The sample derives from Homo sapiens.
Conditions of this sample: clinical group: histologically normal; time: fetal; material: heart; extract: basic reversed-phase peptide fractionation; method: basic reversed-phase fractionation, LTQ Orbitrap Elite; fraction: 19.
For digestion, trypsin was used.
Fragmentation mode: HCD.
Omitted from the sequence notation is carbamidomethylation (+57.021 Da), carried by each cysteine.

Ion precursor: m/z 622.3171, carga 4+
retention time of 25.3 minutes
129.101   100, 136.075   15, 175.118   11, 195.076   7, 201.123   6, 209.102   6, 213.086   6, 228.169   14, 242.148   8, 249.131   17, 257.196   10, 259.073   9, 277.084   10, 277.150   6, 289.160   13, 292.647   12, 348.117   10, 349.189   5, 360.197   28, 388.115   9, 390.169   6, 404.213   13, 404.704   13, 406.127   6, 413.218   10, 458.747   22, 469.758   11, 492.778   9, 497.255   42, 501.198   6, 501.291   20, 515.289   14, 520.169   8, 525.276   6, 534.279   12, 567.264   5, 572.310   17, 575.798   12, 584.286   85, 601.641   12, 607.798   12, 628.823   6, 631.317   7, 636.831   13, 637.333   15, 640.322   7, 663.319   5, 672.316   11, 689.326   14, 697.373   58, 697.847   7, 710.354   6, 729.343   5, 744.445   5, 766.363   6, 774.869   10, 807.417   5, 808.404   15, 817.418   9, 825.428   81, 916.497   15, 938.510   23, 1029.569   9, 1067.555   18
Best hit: VKKKMEGDLNEM[Oxidation]EIQLSHANR
Reliability: secure
Calculated mass: 2485.2417 Da; Mass error: -1.0 ppm; Bond coverage: 15 of 20; Measured neutral mass: 2485.239 Da; Residues whose order the peaks leave open: V1-K2, K3-E6, G7-D8
Marked peaks: {"175.118": "y1", "201.123": "int(LS)", "209.102": "int(HA)", "228.169": "b2", "242.148": "int(IQ)", "249.131": "y4 2+", "257.196": "int(KK)", "259.073": "int(EM[Oxidation]-H2O)", "277.084": "int(EM[Oxidation])", "289.160": "y2", "292.647": "y5 2+", "349.189": "y6 2+", "360.197": "y3", "388.115": "int(EM[Oxidation]E-H2O)", "390.169": "int(M[Oxidation]EI)", "404.213": "y7-H2O 2+", "404.704": "y7-NH3 2+", "406.127": "int(EM[Oxidation]E)", "413.218": "y7 2+", "458.747": "b8 2+", "469.758": "y8 2+", "497.255": "y4", "515.289": "b9 2+", "520.169": "int(NEM[Oxidation]E)", "525.276": "y9-H2O 2+", "534.279": "y9 2+", "567.264": "y5-NH3", "572.310": "b10 2+", "575.798": "y10-CH4SO 2+", "584.286": "y5", "607.798": "y10 2+", "636.831": "b11 2+", "637.333": "b11 2+ iso1", "640.322": "y11-CH4SO 2+", "663.319": "y11-H2O 2+", "672.316": "y11 2+", "697.373": "y6", "710.354": "b12 2+", "729.343": "y12 2+", "744.445": "b6", "774.869": "b13 2+", "807.417": "y7-H2O", "808.404": "y7-NH3", "825.428": "y7", "938.510": "y8", "1029.569": "b9", "1067.555": "y9"}